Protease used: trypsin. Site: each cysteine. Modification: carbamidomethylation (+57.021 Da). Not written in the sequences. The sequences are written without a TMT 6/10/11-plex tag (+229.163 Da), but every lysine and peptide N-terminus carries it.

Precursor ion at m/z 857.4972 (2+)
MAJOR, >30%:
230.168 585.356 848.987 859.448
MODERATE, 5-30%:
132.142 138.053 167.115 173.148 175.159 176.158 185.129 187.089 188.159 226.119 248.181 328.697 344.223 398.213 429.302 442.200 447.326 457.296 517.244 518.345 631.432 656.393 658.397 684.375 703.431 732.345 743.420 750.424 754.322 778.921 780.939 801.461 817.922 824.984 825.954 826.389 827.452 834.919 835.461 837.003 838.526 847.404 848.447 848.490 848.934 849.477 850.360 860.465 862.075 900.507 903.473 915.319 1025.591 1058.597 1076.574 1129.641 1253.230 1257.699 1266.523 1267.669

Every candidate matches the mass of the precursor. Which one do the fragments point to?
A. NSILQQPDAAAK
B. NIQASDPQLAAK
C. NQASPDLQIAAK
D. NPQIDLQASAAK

Answer: B

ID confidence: secure
Fragment assignments: 230.168 (cleaved tag), 848.987 (precursor-NH3^2), 585.356 (b3), 457.296 (b2), 1058.597 (y8), 429.302 (a2), 1267.669 (b10), 743.420 (b5), 631.432 (y4), 1257.699 (y10), 518.345 (y3), 1129.641 (y9), 656.393 (b4), 848.490 (precursor-H2O^2)